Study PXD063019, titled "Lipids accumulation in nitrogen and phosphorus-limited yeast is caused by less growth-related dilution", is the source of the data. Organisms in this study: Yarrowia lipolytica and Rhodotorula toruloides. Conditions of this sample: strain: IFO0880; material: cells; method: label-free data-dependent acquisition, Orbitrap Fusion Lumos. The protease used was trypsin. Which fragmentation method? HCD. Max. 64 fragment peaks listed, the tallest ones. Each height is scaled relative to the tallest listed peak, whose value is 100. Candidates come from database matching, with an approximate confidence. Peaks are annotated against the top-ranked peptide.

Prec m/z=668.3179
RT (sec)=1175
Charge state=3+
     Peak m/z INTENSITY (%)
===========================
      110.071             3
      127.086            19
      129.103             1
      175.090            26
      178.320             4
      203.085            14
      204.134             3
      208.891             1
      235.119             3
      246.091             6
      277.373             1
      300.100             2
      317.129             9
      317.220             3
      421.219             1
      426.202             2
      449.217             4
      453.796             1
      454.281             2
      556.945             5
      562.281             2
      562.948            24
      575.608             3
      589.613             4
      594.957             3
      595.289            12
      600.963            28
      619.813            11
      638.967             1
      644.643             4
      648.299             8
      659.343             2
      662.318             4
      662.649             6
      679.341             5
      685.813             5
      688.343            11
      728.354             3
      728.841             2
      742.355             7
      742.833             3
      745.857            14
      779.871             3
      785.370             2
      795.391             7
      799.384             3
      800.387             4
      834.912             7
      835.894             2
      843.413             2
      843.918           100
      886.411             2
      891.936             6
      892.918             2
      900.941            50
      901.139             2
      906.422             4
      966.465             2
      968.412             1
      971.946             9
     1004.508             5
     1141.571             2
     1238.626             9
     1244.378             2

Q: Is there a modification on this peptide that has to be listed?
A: None to report.

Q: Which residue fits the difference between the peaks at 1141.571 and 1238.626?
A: Delta = 97.055; match: proline (P) (residue mass 97.053).

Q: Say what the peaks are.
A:
y16 2+	843.918
y17 2+	900.941
y17 3+	600.963
a2	175.090
y16 3+	562.948
b2	203.085
y14 2+	745.857
y13 2+	688.343
y12 2+	619.813
b3	317.129
y12	1238.626
y16-H2O 2+	834.912
y15 2+	795.391
prec-NH3 3+	662.649
MN internal	246.091
y17-H2O 2+	891.936
y10	1004.508
PVDH internal	449.217
y18 3+	644.643
prec-H2O 3+	662.318
Imm-H	110.071
y2	204.134
HP internal	235.119
y3	317.220
y4	454.281
y11	1141.571
y18 2+	966.465
b3-NH3	300.100
NPVD internal	426.202
y1-H2O	129.103

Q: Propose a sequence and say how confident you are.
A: AMNPVDHPHGGGNHQHIGK
Reliability: 99%